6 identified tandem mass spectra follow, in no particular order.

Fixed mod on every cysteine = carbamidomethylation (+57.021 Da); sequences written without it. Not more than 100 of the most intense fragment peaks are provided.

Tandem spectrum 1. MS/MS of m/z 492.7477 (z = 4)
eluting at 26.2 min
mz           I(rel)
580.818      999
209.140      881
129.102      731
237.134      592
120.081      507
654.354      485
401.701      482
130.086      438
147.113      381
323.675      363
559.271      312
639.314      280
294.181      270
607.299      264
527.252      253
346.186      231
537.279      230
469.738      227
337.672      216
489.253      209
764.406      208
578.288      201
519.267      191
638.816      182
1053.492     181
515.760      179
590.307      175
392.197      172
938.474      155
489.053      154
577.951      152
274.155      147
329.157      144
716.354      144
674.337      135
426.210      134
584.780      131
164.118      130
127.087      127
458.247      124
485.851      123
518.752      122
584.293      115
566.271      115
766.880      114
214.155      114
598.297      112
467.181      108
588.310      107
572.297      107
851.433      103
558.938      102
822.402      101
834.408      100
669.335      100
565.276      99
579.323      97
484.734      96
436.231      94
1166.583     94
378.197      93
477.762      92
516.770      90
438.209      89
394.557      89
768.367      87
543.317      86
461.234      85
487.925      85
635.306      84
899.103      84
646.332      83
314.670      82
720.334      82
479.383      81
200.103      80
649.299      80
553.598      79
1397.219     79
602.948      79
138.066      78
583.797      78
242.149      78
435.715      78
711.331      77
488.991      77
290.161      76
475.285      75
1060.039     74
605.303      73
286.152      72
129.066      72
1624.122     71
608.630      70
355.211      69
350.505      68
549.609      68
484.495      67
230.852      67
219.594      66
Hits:
- HVAQTHQIDSSGQREFK, probability 99%
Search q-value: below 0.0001
Protein match: Replication factor C subunit 3 (LOC113497908, A0A7E5VYU3)
Location: 114-130
Order not shown by the fragments: H1-V2, A3-Q4, G12-Q13, R14-E15
Annotated peaks: {"a2": 209.14, "y1-H2O": 129.10, "b2": 237.13, "imm(F)": 120.08, "b7^2": 401.70, "y1-NH3": 130.09, "y1": 147.11, "b10^2": 559.27, "y11-NH3^2": 639.31, "y2": 294.18, "y9^2": 527.25, "b5": 537.28, "y8^2": 469.74, "b6^2": 337.67, "y6": 764.41, "y15^3 isotope": 578.29, "b5-H2O": 519.27, "y11-H2O^2": 638.82, "y9": 1053.49, "b9^2": 515.76, "y8": 938.47, "y15^3": 577.95, "b6-NH3^2": 329.16, "y12^2": 716.35, "b6": 674.34, "b8^2": 458.25, "y13^2": 766.88, "int. QI-CO": 214.16, "y7": 851.43, "b15^3": 558.94, "y14-NH3^2": 822.40, "y7-NH3": 834.41, "y4": 579.32, "b4": 436.23, "y10": 1166.58, "int. AQTH": 438.21, "int. AQ": 200.10, "y10^2": 583.80, "int. QI": 242.15, "int. RE": 286.15}

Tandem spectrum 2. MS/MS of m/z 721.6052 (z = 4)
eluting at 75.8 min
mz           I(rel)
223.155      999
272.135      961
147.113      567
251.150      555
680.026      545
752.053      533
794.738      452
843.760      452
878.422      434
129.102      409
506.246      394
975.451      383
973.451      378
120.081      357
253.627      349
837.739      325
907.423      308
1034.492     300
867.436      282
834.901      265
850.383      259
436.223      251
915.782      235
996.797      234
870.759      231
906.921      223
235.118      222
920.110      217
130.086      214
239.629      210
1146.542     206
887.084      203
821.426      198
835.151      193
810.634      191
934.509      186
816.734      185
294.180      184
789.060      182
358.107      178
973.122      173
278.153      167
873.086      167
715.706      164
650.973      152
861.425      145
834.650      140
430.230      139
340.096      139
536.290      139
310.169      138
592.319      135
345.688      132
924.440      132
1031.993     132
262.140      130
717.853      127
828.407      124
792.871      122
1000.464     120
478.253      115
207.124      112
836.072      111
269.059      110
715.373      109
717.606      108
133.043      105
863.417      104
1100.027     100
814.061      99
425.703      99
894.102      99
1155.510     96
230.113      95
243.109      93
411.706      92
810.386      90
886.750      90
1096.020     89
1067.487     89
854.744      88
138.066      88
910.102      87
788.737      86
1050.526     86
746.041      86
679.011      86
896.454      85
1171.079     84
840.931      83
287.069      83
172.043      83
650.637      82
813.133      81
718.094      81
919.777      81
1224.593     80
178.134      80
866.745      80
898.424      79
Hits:
- HIGQGVTQIHIDNAGRLFSCGADGTMK, probability 90%
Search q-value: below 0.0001
Protein match: DmX-like protein 2 isoform X1 (LOC113503468, A0A7E5WLM7)
Location: 3148-3174
Order not shown by the fragments: H1-I2, G3-V6, N13-D23, G24-T25
Annotated peaks: {"a2": 223.16, "y1": 147.11, "b2": 251.15, "y25^3": 878.42, "y1-H2O": 129.10, "y18^2": 975.45, "imm(F)": 120.08, "y17^2 isotope": 907.42, "y16^2": 850.38, "y17^2": 906.92, "y1-NH3": 130.09, "y21^2": 1146.54, "b8": 821.43, "b9": 934.51, "b23^3": 816.73, "y2": 278.15, "y18^3 isotope": 650.97, "b10^2": 536.29, "b6": 592.32, "y19^2": 1031.99, "y15^2": 792.87, "imm(C(cam))": 133.04, "int. GQG": 243.11, "y20^2": 1096.02, "b16-NH3^2": 840.93, "y18^3": 650.64, "b23^2": 1224.59}

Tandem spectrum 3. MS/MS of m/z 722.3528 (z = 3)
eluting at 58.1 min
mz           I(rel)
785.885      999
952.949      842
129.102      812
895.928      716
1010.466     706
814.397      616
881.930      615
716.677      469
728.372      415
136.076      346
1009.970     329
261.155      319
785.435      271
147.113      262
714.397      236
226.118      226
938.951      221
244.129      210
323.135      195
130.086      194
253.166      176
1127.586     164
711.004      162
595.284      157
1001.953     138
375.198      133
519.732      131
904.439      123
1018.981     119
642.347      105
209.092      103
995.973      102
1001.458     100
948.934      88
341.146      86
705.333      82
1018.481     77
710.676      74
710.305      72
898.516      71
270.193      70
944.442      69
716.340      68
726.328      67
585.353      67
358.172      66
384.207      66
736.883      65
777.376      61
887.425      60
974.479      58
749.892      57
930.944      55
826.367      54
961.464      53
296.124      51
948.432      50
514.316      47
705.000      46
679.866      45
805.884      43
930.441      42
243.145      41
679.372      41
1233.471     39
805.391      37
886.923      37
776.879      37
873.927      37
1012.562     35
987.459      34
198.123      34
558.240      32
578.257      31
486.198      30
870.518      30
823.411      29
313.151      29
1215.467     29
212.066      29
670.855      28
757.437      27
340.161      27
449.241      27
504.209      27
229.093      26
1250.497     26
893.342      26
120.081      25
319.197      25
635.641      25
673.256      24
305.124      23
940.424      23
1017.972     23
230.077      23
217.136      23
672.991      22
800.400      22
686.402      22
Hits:
- LRMIAEALNDRGDDGYNNK, probability 99%
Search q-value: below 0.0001
Protein match: Kinesin-like protein (LOC113498683, A0A7E5W254)
Location: 654-672
Order not shown by the fragments: L1-R2, M3-I4
Annotated peaks: {"b14^2": 785.89, "b17^2": 952.95, "y1-H2O": 129.10, "b16^2": 895.93, "b18^2 isotope": 1010.47, "b15^2": 814.40, "parent-NH3^3": 716.68, "b13^2": 728.37, "imm(Y)": 136.08, "b18^2": 1009.97, "y2": 261.16, "b7": 785.44, "y1": 147.11, "b6": 714.40, "y2-NH3": 244.13, "y1-NH3": 130.09, "b2-NH3": 253.17, "b10": 1127.59, "y5": 595.28, "b18-NH3^2 isotope": 1001.95, "y3": 375.20, "y9^2": 519.73, "b11^2": 642.35, "b18-NH3^2": 1001.46, "y17^2 isotope": 948.93, "y6": 710.31, "b8": 898.52, "b2": 270.19, "b17-NH3^2": 944.44, "parent-H2O^3": 716.34, "y13^2": 726.33, "b5": 585.35, "y3-NH3": 358.17, "b3-NH3": 384.21, "b14-NH3^2": 777.38, "b16-H2O^2 isotope": 887.43, "y15^2": 826.37, "y17^2": 948.43, "b4": 514.32, "b15-NH3^2": 805.88, "y2-H2O": 243.15, "b15-H2O^2": 805.39, "b16-H2O^2": 886.92, "b14-H2O^2": 776.88, "b9": 1012.56, "y5-NH3": 578.26, "a8": 870.52, "b12^2": 670.86, "a7": 757.44, "int. NN": 229.09, "y11-NH3": 1250.50, "y18-NH3^2": 1017.97, "int. ND": 230.08, "a6": 686.40}

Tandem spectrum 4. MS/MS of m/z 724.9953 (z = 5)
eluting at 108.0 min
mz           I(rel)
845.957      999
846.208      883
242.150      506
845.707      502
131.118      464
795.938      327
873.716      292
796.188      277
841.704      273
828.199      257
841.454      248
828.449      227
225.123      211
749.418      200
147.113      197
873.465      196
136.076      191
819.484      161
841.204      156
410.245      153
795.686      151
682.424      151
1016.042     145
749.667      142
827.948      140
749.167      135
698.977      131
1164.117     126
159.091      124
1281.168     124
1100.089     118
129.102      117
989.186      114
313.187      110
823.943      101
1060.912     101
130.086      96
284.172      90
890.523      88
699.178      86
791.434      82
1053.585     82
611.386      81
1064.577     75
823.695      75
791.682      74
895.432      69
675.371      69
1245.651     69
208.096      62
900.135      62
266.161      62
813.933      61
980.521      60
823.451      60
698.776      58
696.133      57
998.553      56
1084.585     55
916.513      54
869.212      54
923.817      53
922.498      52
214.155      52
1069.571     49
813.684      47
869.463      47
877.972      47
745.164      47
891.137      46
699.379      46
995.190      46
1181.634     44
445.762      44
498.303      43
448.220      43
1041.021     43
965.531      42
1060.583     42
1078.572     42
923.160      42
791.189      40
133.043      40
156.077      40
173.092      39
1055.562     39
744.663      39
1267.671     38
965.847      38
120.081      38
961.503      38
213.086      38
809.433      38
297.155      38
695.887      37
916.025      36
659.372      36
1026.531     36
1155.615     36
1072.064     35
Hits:
- LQAEWTLFVARSGLVRFPAEPAQYAHALTLHK, probability 90%
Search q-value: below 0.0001
Protein match: Uncharacterized protein LOC113508750 (LOC113508750, A0A7E5X346)
Location: 68-99
Order not shown by the fragments: L1-Q2, T6-F17, P18-E20, P21-A22, T29-L30
Annotated peaks: {"b2": 242.15, "b15-NH3^2 isotope": 828.45, "b2-NH3": 225.12, "y1": 147.11, "imm(Y)": 136.08, "y7": 819.48, "y7^2": 410.25, "y6": 682.42, "y18-H2O^2": 1016.04, "b15-NH3^2": 827.95, "imm(W)": 159.09, "y1-H2O": 129.10, "b3": 313.19, "y15^2": 823.94, "y28^3 isotope": 1060.91, "y1-NH3": 130.09, "y2": 284.17, "y8": 890.52, "y9": 1053.59, "y5": 611.39, "y12^2": 675.37, "y2-H2O": 266.16, "b26^3": 980.52, "y27^3": 998.55, "a2": 214.16, "y10": 1181.63, "y8^2": 445.76, "y4": 498.30, "y28^3": 1060.58, "imm(F)": 120.08, "int. PAQ": 297.16}

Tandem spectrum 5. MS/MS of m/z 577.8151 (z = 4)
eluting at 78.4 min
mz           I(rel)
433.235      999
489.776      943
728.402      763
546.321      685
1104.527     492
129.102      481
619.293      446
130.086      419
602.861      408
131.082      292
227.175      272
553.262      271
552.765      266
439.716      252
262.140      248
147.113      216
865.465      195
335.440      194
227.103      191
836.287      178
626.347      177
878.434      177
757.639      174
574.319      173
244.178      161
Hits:
- SAAARASIHILIPEMKDELDK, probability 90%
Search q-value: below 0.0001
Protein match: Uncharacterized protein LOC113503122 (LOC113503122, A0A7E5WK74)
Location: 1040-1060
Order not shown by the fragments: S1-I8, P13-E14, M15-K16, D17-L19
Annotated peaks: {"b9^2": 433.24, "b10^2": 489.78, "b8": 728.40, "b11^2": 546.32, "y9": 1104.53, "y1-H2O": 129.10, "y5": 619.29, "y1-NH3": 130.09, "b12^2": 602.86, "a2": 131.08, "int. IL": 227.18, "y9^2 isotope": 553.26, "y9^2": 552.77, "y7^2": 439.72, "y2": 262.14, "y1": 147.11, "b9": 865.47, "int. PE": 227.10, "y7": 878.43}

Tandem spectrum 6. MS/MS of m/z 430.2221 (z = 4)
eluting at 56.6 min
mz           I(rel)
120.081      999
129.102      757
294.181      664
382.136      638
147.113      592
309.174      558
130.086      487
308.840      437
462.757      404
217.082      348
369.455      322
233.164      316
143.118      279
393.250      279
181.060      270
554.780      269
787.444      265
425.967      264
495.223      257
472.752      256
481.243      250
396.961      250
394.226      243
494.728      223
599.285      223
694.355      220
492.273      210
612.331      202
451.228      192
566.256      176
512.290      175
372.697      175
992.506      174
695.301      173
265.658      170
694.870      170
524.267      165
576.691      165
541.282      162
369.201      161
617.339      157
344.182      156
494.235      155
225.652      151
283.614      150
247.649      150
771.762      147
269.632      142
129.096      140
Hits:
- DEHLAEVHGISHVFK, probability 99%
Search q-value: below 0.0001
Protein match: Zinc finger protein 354A-like isoform X5 (LOC113505463, A0A7E5WT49)
Location: 414-428
Order not shown by the fragments: D1-H3
Annotated peaks: {"imm(F)": 120.08, "y1-H2O": 129.10, "y2": 294.18, "b3": 382.14, "y1": 147.11, "y5^2": 309.17, "y1-NH3": 130.09, "y8^3": 308.84, "y8^2": 462.76, "a2": 217.08, "y3": 393.25, "y7": 787.44, "parent-NH3^4": 425.97, "b4": 495.22, "y7^2": 394.23, "b9^2": 494.73, "y11^2": 612.33, "int. EHLA": 451.23, "b5": 566.26, "y9^2": 512.29, "b6": 695.30, "y4^2": 265.66, "y5": 617.34}

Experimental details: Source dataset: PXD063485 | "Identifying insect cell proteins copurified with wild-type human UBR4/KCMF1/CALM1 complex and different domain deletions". The sample comes from Trichoplusia ni. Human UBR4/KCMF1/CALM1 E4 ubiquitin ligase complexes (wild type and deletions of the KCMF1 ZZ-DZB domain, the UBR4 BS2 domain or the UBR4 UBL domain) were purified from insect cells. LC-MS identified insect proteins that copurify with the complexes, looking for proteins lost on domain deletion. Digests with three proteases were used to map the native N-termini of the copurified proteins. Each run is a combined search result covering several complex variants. Experimental condition: strain: High Five cells; material: purified recombinant human UBR4/KCMF1/CALM1 complex with copurified insect proteins; extract: HisTrap affinity and size-exclusion purification. The digestion used trypsin. Fragmentation was carried out by HCD, with Orbitrap Exploris 480 as the instrument.